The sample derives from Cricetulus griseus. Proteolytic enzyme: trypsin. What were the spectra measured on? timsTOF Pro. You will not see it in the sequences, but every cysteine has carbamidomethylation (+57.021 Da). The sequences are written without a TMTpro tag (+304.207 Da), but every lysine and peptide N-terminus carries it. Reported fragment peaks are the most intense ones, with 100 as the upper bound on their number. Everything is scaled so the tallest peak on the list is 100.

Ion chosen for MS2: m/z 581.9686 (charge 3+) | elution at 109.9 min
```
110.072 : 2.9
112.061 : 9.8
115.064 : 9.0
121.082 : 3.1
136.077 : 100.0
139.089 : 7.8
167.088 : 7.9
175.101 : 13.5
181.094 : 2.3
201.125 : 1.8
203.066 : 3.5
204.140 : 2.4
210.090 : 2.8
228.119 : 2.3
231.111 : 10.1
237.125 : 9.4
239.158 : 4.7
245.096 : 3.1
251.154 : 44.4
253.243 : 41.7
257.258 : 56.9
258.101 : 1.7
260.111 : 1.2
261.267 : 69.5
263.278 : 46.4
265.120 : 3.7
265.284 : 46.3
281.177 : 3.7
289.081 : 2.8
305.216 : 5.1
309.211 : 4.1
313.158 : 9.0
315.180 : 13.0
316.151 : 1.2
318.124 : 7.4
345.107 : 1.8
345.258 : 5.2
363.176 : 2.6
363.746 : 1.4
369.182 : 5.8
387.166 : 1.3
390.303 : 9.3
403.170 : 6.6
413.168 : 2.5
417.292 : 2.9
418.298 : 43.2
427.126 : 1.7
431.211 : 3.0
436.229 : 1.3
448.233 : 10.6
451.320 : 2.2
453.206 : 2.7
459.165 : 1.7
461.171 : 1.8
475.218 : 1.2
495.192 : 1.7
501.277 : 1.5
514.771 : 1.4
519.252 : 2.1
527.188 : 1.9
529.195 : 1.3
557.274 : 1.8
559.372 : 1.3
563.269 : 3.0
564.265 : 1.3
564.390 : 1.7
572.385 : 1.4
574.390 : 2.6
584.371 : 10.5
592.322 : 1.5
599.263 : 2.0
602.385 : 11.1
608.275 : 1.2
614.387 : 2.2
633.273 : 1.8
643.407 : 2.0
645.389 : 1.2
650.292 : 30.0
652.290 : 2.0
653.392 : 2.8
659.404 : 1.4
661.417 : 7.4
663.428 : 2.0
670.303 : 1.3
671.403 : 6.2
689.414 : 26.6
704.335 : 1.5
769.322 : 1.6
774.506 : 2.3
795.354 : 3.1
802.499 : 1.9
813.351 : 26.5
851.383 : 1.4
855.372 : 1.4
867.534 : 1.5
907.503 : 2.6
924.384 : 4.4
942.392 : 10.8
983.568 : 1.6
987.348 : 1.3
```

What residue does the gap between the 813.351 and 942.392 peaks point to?
Difference 129.041, in line with glutamate (E) (residue mass 129.043).

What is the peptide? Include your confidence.
1. LPSSIEYSDLCR (prob. 99%)

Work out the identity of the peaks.
448.233 y3; 650.292 y5; 813.351 y6; 942.392 y7; 418.298 b1; 602.385 b3; 689.414 b4; 802.499 b5; 318.124 y2-NH3; 431.211 y3-NH3; 924.384 y7-H2O; 584.371 b3-H2O; 671.403 b4-H2O; 390.303 a1; 574.390 a3; 661.417 a4; 774.506 a5; 316.151 SDL internal; 136.077 immonium Y; 305.216 cleaved tag

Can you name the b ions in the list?
b1, b3, b4 and b5.